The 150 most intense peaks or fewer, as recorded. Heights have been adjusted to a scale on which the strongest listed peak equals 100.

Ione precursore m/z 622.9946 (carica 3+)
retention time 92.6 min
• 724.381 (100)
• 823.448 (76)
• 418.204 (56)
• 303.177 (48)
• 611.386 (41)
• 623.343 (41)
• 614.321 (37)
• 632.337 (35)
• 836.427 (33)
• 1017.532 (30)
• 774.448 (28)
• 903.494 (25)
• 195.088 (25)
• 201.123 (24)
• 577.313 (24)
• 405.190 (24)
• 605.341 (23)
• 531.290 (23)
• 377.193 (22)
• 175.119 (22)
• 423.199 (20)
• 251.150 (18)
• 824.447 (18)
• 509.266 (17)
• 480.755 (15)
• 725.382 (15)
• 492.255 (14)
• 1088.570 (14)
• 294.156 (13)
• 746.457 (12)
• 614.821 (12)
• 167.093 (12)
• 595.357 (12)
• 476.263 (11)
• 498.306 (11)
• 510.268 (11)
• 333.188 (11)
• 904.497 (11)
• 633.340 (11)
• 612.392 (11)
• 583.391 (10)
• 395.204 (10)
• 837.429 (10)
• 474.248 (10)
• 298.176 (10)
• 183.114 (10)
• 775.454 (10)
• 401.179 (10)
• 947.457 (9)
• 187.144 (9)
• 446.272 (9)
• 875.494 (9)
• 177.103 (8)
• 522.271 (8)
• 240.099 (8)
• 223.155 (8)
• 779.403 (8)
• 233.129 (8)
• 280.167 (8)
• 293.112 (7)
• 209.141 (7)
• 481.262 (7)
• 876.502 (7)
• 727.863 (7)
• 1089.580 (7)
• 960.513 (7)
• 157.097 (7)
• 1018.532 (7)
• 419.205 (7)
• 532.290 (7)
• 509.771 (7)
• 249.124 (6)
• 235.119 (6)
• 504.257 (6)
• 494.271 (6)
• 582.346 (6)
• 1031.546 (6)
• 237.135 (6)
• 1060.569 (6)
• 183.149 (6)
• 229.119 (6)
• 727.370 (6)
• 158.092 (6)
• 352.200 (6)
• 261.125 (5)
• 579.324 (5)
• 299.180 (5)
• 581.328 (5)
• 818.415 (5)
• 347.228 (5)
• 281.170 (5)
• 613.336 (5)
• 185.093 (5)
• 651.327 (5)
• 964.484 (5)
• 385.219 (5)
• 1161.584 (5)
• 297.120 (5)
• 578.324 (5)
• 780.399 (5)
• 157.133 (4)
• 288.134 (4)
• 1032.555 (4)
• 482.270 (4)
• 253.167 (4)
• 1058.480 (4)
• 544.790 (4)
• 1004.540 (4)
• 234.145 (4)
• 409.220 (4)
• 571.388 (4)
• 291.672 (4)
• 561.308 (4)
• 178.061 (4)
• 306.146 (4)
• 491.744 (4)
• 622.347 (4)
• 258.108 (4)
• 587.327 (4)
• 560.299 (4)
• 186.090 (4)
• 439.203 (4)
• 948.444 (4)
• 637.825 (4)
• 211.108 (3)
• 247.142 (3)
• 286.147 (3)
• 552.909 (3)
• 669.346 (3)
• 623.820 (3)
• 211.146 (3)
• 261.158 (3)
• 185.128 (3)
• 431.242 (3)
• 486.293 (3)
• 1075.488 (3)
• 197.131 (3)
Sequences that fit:
#1 IRDLLYEQGFTIN[Deamidated]GAR [confident]
PTMs: deamidation on N13; Calculated monoisotopic mass: 1865.9636 Da; Residues whose order the peaks leave open: I1-D3, G14-A15
Fragment assignments: y4 418.204 | y3 303.177 | b5 611.386 | y6-18 614.321 | y6 632.337 | y8 836.427 | b6 774.448 | b7 903.494 | y5 531.290 | y1 175.119 | b9 1088.570 | a6 746.457 | b4 498.306 | b7 iso1 904.497 | y6 iso1 633.340 | b5 iso1 612.392 | a5 583.391 | y8 iso1 837.429 | b6 iso1 775.454 | y4-17 401.179 | y9-17 947.457 | a7 875.494 | y7 779.403 | a7 iso1 876.502 | b9 iso1 1089.580 | y4 iso1 419.205 | y5 iso1 532.290 | b8 1031.546 | y1-17 158.092 | y8-18 818.415 | y9 964.484 | b3 385.219 | int GFT-18 288.134 | b8 iso1 1032.555 | b2-17 253.167 | b9^2 544.790 | int GFT 306.146

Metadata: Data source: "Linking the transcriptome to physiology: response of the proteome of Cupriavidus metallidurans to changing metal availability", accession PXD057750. The specimen is from Cupriavidus metallidurans CH34. The sample: medium: Tris-buffered mineral salt medium with sodium gluconate. The peptides come from proteins digested with trypsin. The fragmentation method was HCD, and the measurements were made on Orbitrap Exploris 480.